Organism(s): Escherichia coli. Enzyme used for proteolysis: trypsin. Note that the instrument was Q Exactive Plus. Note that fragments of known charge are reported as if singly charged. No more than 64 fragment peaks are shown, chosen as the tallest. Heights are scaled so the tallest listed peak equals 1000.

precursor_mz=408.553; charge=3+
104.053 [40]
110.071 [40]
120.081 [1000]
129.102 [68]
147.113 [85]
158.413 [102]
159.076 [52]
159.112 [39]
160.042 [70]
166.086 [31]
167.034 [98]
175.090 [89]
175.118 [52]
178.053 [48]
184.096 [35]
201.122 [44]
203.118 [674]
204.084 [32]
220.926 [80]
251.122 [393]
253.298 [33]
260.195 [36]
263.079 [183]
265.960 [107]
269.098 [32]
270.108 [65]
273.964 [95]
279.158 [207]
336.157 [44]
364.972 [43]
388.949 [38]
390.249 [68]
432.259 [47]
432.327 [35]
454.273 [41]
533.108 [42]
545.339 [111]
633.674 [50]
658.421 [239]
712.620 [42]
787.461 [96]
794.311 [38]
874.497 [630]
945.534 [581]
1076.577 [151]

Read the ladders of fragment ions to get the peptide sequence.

With m/z 408.553 and charge 3+, the precursor has a neutral mass of 1222.637 Da.

y ions read from the C-terminal end; the starting point is water plus a proton (19.018):
y1 147.113: +128.095 = K
y3 432.259: +285.146 = perhaps E + R, or V + W (order unknown)
y4 545.339: +113.080 = L/I
y5 658.421: +113.082 = L/I
y6 787.461: +129.040 = E
y7 874.497: +87.036 = S
y8 945.534: +71.037 = A
y9 1076.577: +131.043 = M
How far from the last y ion to MH+? 147.07 = F

Sequence with mass gaps: FMASELL[gap 285.146]K. Any L could be I.

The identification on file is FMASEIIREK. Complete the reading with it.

- RE: calculated 285.144, observed 285.146
Whole peptide: calculated 1222.638 Da, measured 1222.637.

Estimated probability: 99%
Interpreted peaks: 120.081 (Imm-F), 874.497 (y7), 945.534 (y8), 251.122 (a2), 658.421 (y5), 1076.577 (y9), 545.339 (y4), 787.461 (y6), 147.113 (y1), 129.102 (y1-H2O), 159.076 (internal AS), 432.259 (y3), 104.053 (Imm-M)